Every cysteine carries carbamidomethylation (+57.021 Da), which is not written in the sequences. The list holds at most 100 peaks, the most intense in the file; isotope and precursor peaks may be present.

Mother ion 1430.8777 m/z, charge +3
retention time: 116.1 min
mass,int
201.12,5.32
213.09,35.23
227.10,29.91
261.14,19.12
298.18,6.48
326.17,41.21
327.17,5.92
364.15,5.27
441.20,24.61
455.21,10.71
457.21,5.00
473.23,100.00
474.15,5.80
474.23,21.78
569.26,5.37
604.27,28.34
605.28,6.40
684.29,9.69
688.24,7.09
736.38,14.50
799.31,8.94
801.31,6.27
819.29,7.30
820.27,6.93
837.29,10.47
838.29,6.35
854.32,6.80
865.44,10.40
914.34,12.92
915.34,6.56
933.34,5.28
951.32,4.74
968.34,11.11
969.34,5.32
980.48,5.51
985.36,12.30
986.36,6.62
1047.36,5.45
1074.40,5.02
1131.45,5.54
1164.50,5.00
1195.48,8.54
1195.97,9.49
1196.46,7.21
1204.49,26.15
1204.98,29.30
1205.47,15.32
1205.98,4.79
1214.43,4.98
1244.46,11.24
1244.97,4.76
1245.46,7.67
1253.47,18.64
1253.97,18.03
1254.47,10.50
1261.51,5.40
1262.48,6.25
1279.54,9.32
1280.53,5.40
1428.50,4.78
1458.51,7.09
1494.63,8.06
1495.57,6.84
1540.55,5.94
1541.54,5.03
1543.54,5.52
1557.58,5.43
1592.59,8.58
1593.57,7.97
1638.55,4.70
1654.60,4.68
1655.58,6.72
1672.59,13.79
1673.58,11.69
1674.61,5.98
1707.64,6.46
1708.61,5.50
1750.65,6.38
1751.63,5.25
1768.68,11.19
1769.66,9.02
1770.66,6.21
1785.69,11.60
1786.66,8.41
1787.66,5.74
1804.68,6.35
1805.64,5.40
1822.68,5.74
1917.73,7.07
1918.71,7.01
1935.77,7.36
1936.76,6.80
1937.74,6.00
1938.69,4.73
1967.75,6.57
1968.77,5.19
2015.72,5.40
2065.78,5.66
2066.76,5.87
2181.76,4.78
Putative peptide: FSEMMNNMGGDEDVDLPEVDGADDDSQDS(ph)DDEK(+4)MPDLE, probability 99%
Precursor mass error: +5.1 ppm
Explained intensity: 69%
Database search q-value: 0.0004
From protein: Prostaglandin E synthase 3 (PTGES3, Q15185)
Residues: 123-160
Order not fixed by the main ion series: F1-E3, M4-N7, G9-D11, E12-D13, P17-D23, S26-D28, S29-D31, P35-D36, L37-E38
Ions assigned:
- 261.14: y2+
- 473.23: y4+
- 604.27: y5+
- 736.38: y6+
- 865.44: y7+
- 1262.48: y10+
- 1592.59: y13+
- 1707.64: y14+
- 1822.68: y15+
- 1253.47: y22++
- 364.15: b3+
- 854.32: b7+
- 985.36: b8+
- 1214.43: b11+
- 1458.51: b13+
- 1557.58: b14+
- 1672.59: b15+
- 1785.69: b16+
- 2015.72: b36++
- 455.21: y4-H2O+
- 1164.50: y10-H3PO4+
- 1244.46: y10-H2O+
- 1279.54: y11-H3PO4+
- 1494.63: y13-H3PO4+
- 1805.64: y15-NH3+
- 1967.75: y18-H3PO4+
- 1204.49: y22-H3PO4++
- 837.29: b7-NH3+
- 968.34: b8-NH3+
- 1540.55: b14-NH3+
- 1654.60: b15-H2O+
- 1655.58: b15-NH3+
- 1768.68: b16-NH3+
- 213.09: internal PD
- 227.10: internal PE
- 326.17: internal DLP
- 441.20: internal PEVD
- 457.21: internal MPDL
- 327.17: internal DLP isotope
- 474.23: y4+ isotope
- 838.29: b7-NH3+ isotope
- 986.36: b8+ isotope
- 1204.98: y22-H3PO4++ isotope
- 1205.47: y22-H3PO4++ 2nd isotope
- 1205.98: y22-H3PO4++ 3rd isotope
- 1245.46: y10-H2O+ isotope
- 1253.97: y22++ isotope
- 1254.47: y22++ 2nd isotope
- 1541.54: b14-NH3+ isotope
- 1673.58: b15+ isotope
- 1968.77: y18-H3PO4+ isotope

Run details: The sample material stems from Homo sapiens. Experimental condition: strain: Jurkat (CD22BBz CAR clone) co-incubated with NALM6; material: cells; time: 15 min co-incubation; extract: phosphopeptides (TiO2 and Fe-NTA enrichment); fraction: high pH fraction 6. Digestion: trypsin. Fragmentation was carried out by HCD, with Q Exactive HF-X as the instrument.